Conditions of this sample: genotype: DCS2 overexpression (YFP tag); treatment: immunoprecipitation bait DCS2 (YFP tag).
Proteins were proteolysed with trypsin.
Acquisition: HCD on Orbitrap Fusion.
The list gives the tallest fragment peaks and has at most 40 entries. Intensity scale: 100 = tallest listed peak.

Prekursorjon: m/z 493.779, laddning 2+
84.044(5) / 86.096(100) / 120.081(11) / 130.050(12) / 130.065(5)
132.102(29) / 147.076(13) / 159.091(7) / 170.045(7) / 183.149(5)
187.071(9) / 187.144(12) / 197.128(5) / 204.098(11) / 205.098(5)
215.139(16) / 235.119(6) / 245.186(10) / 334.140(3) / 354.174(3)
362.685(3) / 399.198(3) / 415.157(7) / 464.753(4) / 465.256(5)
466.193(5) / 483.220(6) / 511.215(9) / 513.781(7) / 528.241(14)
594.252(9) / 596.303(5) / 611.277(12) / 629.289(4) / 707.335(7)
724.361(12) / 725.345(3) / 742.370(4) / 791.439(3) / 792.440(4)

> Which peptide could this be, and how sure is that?
IGNNEITIL - 98%

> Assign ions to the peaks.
[(86.096, "imm(L/I)"), (132.102, "y1"), (215.139, "IT internal"), (528.241, "b5"), (187.144, "IT-CO internal"), (724.361, "b7-H2O"), (245.186, "y2"), (511.215, "b5-NH3"), (415.157, "GNNE internal"), (197.128, "IT-H2O internal"), (84.044, "imm(E-H2O)"), (742.370, "b7"), (725.345, "b7-NH3"), (399.198, "b4")]

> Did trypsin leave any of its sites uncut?
Count: 0.

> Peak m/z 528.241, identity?
The ion at m/z 528.241 is b5, corresponding to the first 5 residues (IGNNE), charge 1+.

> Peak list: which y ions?
y1 and y2.

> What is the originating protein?
ATP synthase epsilon chain, chloroplastic (atpE, P09468), residues 69 to 77.